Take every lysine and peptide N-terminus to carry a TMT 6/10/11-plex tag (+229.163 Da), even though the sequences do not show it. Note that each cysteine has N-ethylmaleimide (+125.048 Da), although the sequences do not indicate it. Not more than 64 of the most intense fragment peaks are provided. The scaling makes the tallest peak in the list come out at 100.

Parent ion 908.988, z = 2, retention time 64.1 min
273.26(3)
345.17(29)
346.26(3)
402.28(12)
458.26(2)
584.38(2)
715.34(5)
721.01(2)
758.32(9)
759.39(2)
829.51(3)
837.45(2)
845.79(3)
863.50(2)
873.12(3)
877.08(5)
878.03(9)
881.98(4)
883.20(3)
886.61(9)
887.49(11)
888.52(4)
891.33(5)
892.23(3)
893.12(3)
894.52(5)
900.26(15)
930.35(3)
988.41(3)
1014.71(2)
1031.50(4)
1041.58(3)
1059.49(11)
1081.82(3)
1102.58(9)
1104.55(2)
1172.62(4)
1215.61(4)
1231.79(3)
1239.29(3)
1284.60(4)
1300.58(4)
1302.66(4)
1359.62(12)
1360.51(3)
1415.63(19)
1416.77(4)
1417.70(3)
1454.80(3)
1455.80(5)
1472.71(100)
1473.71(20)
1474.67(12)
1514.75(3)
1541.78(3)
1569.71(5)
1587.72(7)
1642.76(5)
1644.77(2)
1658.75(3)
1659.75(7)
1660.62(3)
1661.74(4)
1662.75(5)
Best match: N(deam)LGSINTELQDVQR
Est. probability: 99%
Formula: C73[13C]4H130N21[15N]O28
Calculated monoisotopic mass: 1815.9529 Da
Backbone bonds with an ion: 13 of 13
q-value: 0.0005
Protein's organism: Mus musculus
Fragment annotation: 402.28 (y3), 758.32 (y6), 887.49 (y7), 988.41 (y8), 1102.58 (y9), 1215.61 (y10), 1302.66 (y11), 1359.62 (y12), 1472.71 (y13), 345.17 (b1), 458.26 (b2), 715.34 (b5), 829.51 (b6), 930.35 (b7), 1059.49 (b8), 1172.62 (b9), 1300.58 (b10), 1415.63 (b11), 1514.75 (b12), 1642.76 (b13), 1284.60 (y11-H2O), 1454.80 (y13-H2O), 584.38 (b4-H2O), 1041.58 (b8-H2O), 1031.50 (a8), 900.26 (p-H2O++), 759.39 (y6 isotope), 888.52 (y7 isotope), 1360.51 (y12 isotope), 1416.77 (b11 isotope), 1473.71 (y13 isotope)

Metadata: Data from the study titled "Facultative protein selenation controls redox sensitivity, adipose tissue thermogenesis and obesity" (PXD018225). Species of origin: Mus musculus. Protein cleavage by trypsin. Peptides were fragmented with CID and the spectra were recorded on LTQ Orbitrap Velos. MS2 resolution: low (0.5 m/z tolerance).